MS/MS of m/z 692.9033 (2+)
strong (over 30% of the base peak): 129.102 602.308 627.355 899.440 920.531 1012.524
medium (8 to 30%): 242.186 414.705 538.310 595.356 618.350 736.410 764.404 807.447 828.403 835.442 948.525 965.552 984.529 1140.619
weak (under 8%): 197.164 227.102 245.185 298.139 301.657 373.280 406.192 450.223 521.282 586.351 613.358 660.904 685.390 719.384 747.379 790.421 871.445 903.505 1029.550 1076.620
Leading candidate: RLM[Oxidation]ANPEALKIL
Reliability: 0.99
Monoisotopic mass: 1383.7908 Da | Precursor error: +0.9 ppm | Bonds covered: 6 of 11 | Source protein: Guanylate-binding protein 1 (GBP1, P32455) | Location: 20-31 | Protein's organism: Homo sapiens | Neutral mass: 1383.792 Da
Annotation: y2 = 245.19; y3 = 373.28; b5 = 602.31; b7 = 828.40; b7^2 = 414.71; b8 = 899.44; b8^2 = 450.22; b9 = 1012.52; b10 = 1140.62; b11^2 = 627.36; b5-CH4SO = 538.31; b7-CH4SO = 764.40; b7-NH3^2 = 406.19; b8-CH4SO = 835.44; b9-CH4SO = 948.53; b10-CH4SO = 1076.62; b11-H2O^2 = 618.35; a8 = 871.45; a9 = 984.53; p-CH4SO^2 = 660.90; int. PE = 227.10; int. LK = 242.19; int. PEA = 298.14

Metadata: Derived from Homo sapiens. Conditions of this sample: run type: fraction series; strain: SK-N-MC expressing HLA-A*02:01; material: cells; health: Ewing sarcoma; treatment: interferon gamma; dose: 100 IU/mL; time: 24 h; extract: HLA class I peptides (bb7.2 immunoprecipitation); fraction: 7. Data were acquired on peptides that had not been treated with a protease. Acquisition details: instrument Orbitrap Fusion, fragmentation HCD.